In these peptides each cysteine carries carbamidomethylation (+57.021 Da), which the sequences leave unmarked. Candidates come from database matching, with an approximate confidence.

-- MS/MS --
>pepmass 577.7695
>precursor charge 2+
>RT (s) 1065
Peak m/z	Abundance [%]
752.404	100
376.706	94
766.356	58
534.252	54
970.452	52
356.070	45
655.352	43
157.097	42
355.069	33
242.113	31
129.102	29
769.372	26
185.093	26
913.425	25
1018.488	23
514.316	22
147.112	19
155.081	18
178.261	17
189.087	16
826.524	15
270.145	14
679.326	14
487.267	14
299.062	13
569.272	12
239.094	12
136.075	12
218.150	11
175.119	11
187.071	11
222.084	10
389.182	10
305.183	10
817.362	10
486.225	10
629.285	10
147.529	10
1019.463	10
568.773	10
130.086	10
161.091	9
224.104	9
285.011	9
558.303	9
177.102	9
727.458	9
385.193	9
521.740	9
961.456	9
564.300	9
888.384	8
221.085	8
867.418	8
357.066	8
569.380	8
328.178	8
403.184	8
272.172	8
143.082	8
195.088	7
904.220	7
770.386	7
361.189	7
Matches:
* SPGFSDSTSAAK, probability 99%
Modified residues: none; Chemical formula: C48H75N13O20; Precursor mass error: -0.6 ppm; Intensity explained: 34%; Bond coverage: 8 of 11; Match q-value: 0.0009; Source protein: Microtubule-associated protein 1B (Map1b, P14873); Taxon: Mus musculus; Residues whose order the peaks leave open: S7-A10
Marked peaks: y8 = 766.356, y11^2 = 534.252, y10 = 970.452, a2 = 157.097, b3 = 242.113, y1-H2O = 129.102, b2 = 185.093, y9 = 913.425, y1 = 147.112, y7 = 679.326, y2 = 218.150, b4 = 389.182, y1-NH3 = 130.086, b3-H2O = 224.104, y6 = 564.300, a4 = 361.189

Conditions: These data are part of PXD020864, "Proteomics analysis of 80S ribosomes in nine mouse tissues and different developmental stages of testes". Species sampled: Mus musculus. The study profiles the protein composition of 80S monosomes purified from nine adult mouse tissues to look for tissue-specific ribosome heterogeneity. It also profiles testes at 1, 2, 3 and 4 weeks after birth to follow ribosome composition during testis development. Sample conditions: material: brain; time: adult; extract: 80S ribosome (monosome) proteins. Digestion of the proteins employed trypsin. Instrument and fragmentation method: Orbitrap Fusion Lumos, HCD.